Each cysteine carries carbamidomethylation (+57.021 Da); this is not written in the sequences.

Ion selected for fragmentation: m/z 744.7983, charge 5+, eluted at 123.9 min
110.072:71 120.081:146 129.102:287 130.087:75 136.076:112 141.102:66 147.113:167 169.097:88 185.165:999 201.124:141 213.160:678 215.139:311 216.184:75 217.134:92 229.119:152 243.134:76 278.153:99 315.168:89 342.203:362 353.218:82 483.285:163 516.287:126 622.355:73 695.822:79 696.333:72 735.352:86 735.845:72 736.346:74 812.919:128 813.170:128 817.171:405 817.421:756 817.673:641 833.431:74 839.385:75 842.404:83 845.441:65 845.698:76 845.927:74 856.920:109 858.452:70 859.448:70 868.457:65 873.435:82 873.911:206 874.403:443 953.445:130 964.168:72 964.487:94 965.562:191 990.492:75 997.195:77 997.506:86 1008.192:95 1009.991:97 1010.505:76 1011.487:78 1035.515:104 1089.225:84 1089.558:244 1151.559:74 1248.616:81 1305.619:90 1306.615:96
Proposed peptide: IVEIPFNSTNKYQLSIHKNPNTSEPQHLLVMK
Confidence in the match: 60%
Neutral mass: 3718.955 Da
Ion assignments:
147.113  y1
278.153  y2
965.562  y8
483.285  y8^2
868.457  y15^2
1089.225  y28^3
213.160  b2
342.203  b3
129.102  y1-H2O
130.087  y1-NH3
859.448  b15-NH3^2
185.165  a2
110.072  Imm-H
120.081  Imm-F
136.076  Imm-Y
1089.558  y28^3 isotope

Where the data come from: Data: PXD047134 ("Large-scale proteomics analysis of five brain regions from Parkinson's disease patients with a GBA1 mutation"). Source species: Homo sapiens. Experimental condition: material: brain tissue; clinical group: idiopathic Parkinson's disease. Proteolysis was carried out with trypsin. Spectra were acquired by HCD fragmentation; the instrument was Q Exactive HF.